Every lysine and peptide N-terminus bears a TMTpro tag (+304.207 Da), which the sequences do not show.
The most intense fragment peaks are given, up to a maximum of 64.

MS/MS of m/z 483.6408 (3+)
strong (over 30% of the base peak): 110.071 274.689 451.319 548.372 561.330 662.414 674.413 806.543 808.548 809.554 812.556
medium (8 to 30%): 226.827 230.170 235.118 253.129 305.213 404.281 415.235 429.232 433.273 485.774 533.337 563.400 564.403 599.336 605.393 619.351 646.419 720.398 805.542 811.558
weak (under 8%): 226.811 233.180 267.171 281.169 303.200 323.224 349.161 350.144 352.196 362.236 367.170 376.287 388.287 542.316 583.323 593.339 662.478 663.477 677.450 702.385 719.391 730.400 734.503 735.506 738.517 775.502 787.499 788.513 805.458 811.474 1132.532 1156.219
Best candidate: GAQLIGGPK (very high, 99%)
Modifications: only the fixed ones; Formula: C53[13C]14H115N13[15N]4O17; Precursor error: -0.2 ppm; Observed mass: 1447.901 Da; Order taken from the database: none
Assignments:
  561.330 b3
  674.413 b4
  662.414 y4
  451.319 y1
  274.689 y2^2
  548.372 y2
  433.273 b2
  305.213 cleaved tag
  646.419 a4
  533.337 a3
  605.393 y3
  362.236 b1
  303.200 y3^2
  775.502 y5
  787.499 b5

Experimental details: Proteins were cut into peptides with trypsin. Data were collected on Orbitrap Fusion Lumos.